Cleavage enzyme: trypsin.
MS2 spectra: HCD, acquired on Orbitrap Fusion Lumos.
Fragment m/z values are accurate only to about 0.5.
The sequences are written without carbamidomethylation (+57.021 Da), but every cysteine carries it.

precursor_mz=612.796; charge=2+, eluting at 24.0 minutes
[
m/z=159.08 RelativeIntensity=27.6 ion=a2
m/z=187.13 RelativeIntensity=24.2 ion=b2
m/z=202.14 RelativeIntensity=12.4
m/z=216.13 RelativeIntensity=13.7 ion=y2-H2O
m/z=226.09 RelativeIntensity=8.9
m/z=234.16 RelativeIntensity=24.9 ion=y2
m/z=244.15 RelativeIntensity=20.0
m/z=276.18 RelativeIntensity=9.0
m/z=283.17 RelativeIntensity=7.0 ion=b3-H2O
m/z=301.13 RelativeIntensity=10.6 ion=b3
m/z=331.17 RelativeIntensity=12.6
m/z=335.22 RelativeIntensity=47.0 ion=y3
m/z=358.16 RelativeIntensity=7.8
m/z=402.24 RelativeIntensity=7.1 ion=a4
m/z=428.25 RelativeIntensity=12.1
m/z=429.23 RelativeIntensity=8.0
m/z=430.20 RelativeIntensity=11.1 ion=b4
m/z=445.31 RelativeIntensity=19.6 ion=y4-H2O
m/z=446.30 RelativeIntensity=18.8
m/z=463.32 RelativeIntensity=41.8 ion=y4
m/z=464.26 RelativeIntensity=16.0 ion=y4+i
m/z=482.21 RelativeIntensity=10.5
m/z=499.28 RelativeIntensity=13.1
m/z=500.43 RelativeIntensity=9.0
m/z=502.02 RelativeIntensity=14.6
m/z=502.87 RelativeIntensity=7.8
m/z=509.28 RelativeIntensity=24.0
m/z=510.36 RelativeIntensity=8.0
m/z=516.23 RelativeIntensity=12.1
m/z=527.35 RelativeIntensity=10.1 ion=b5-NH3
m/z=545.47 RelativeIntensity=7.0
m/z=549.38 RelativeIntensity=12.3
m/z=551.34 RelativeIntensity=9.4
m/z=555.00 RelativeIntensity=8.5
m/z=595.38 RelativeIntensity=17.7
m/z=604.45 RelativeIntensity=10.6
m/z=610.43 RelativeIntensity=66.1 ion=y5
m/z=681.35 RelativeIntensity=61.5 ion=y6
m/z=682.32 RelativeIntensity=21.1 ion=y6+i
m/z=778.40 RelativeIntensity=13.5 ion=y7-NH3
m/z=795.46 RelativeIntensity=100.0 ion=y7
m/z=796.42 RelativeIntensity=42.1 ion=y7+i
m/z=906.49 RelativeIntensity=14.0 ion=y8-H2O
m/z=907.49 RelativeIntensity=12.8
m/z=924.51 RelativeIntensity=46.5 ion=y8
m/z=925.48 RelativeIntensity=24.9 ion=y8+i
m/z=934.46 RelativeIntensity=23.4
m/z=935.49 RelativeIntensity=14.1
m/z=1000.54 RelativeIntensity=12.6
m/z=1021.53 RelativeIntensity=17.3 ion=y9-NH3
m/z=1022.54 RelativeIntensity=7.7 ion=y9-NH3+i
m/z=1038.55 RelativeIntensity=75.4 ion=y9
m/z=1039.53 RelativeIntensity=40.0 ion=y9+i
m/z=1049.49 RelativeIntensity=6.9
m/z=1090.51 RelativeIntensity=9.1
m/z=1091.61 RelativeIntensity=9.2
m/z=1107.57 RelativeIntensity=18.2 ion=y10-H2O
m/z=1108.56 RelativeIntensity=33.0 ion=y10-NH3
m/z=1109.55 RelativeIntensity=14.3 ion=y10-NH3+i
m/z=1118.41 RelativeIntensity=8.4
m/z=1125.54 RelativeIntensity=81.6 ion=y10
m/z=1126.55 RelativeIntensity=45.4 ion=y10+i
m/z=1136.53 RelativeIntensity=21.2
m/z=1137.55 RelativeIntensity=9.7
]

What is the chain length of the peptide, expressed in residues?
The peptide is 11 residues long.

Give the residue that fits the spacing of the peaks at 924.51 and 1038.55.
The step is 114.04; asparagine (N) has residue mass 114.04 and matches it.

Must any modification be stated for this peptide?
No modification to report.

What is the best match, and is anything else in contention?
VSNENAFQTSK 99%

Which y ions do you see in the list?
y2, y3, y4, y5, y6, y7, y8, y9 and y10.

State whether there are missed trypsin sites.
Missed sites: 0.